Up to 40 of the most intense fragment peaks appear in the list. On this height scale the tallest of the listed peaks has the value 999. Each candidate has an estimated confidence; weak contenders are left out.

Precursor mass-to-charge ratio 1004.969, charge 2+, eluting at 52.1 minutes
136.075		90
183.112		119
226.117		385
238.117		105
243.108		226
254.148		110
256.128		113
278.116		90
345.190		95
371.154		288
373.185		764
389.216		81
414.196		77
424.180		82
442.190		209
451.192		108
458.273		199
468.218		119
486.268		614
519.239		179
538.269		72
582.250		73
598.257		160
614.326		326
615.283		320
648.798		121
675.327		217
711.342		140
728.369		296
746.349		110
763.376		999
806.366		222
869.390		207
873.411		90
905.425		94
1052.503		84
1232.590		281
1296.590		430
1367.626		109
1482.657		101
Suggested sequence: ISAPSADAPM[Oxidation]FVMGVNEEK 0.90 / ISAPSADAP[Oxidation]MFVMGVNEEK 0.10
Chemical formula: C86H137N21O30S2 | Theoretical neutral mass: 2007.9282 Da | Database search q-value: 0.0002 | Protein: Glyceraldehyde-3-phosphate dehydrogenase (LOC116300146, A0A6P8I9T7) | Residues: 120-138 | Precursor neutral mass: 2007.923 Da | Residues the ladder does not order: I1-A3, P4-A6, P9-M10, F11-V12, G14-V15, N16-K19
What each peak is, assuming the first: 1296.590: y11 | 371.154: internal PSAD | 1232.590: y11-64 | 806.366: y7 | 675.327: y6 | 442.190: internal PSADA | 869.390: y16^2 | 519.239: y4 | 648.798: y11^2 | 183.112: b2-18 | 256.128: internal SAP | 254.148: b3-18 | 1367.626: y12 | 238.117: internal SAP-18 | 1482.657: y13 | 1052.503: y9

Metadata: organism=Actinia fragacea. Digested with trypsin. The mass spectrometer used for acquisition was Q Exactive HF.